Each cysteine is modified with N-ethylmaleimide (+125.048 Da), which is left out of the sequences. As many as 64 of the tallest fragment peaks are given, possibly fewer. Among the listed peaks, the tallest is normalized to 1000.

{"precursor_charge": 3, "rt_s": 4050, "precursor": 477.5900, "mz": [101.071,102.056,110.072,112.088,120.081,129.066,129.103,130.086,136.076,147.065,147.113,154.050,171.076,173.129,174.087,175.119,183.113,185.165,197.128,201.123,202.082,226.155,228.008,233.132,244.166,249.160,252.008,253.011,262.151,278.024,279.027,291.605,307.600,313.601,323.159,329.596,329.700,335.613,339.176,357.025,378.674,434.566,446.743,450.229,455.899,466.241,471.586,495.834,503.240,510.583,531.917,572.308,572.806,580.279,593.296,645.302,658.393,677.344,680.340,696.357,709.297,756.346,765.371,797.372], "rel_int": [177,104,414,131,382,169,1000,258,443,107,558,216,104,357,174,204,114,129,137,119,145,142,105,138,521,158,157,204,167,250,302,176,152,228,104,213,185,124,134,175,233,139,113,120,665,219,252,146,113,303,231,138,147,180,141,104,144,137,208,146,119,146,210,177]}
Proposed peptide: QLHHEQPFAVPK - 0.90
Calculated mass: 1429.7466 Da
Intensity explained: 34%
Backbone bonds with an ion: 4 of 11
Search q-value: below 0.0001
Neutral mass: 1429.748 Da
Interpreted peaks: 101.071 (a1), 102.056 (immonium E), 110.072 (immonium H), 120.081 (immonium F), 129.103 (y1-H2O), 130.086 (y1-NH3), 147.113 (y1), 226.155 (y2-H2O), 244.166 (y2), 323.159 (b5++), 329.700 (y6++), 378.674 (b6-NH3++), 471.586 (prec-H2O+++), 658.393 (y6), 756.346 (b6-NH3)

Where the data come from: In terms of species, the sample is from Drosophila melanogaster. Conditions of this sample: strain: S2R+; material: cells; genotype: control knockdown (lacZ dsRNA). Digestion enzyme: trypsin. Tandem mass spectra were obtained on Q Exactive Plus by means of HCD fragmentation.